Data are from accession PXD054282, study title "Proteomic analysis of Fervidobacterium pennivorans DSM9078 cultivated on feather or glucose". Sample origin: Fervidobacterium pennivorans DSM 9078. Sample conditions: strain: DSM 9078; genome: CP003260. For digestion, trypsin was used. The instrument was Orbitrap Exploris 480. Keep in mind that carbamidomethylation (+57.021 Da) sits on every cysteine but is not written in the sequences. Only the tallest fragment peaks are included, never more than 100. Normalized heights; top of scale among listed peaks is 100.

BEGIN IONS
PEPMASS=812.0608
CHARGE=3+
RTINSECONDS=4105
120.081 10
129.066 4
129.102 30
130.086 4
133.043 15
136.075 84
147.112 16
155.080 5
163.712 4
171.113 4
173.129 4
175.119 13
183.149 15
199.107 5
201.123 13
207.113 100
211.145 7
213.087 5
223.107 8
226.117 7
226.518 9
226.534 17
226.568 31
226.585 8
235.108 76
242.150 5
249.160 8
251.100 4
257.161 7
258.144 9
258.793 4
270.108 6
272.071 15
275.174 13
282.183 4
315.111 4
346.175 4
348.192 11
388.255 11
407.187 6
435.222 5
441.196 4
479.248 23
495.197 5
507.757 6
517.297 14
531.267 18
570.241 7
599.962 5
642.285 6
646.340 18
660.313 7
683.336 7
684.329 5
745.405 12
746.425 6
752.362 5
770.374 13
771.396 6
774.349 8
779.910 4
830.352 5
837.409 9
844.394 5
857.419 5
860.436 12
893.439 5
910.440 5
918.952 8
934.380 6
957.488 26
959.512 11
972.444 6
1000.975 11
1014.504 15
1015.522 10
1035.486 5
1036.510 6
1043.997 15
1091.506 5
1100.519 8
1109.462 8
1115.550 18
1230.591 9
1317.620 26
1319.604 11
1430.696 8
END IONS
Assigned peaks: y1-H2O at 129.10 | y1-NH3 at 130.09 | Imm-Y at 136.08 | y1 at 147.11 | internal GP at 155.08 | internal LS-CO at 173.13 | internal LS at 201.12 | a2 at 207.11 | internal PD at 213.09 | internal SY-CO at 223.11 | b2 at 235.11 | internal IQ at 242.15 | internal SY at 251.10 | y2-H2O at 257.16 | y2-NH3 at 258.14 | internal GPD at 270.11 | y2 at 275.17 | b3 at 348.19 | y3 at 388.26 | b4 at 435.22 | internal PDVE at 441.20 | y8(2+) at 479.25 | y9(2+) at 507.76 | y4 at 517.30 | internal PDVEE at 570.24 | y5 at 646.34 | b11(2+) at 660.31 | y6 at 745.41 | y14-NH3(2+) at 771.40 | y14(2+) at 779.91 | y15(2+) at 837.41 | y7 at 860.44 | y16-NH3(2+) at 910.44 | y16(2+) at 918.95 | y8 at 957.49 | y9 at 1014.50 | y18-NH3(2+) at 1035.49 | y18(2+) at 1044.00 | y19(2+) at 1100.52 | y10 at 1115.55 | y11 at 1230.59 | y12 at 1317.62 | b11 at 1319.60 | y13 at 1430.70
Assignment: AYLSYYDKLSDTGPDVEEIQK (0.99)
Modifications: none
Molecular formula: C109H164N24O39
Precursor mass error: +0.7 ppm
Share of listed intensity explained: 66%
Backbone bonds with an ion: 19 of 20
Species: Fervidobacterium pennivorans
Measured neutral mass: 2433.161 Da
Order not shown by the fragments: A1-Y2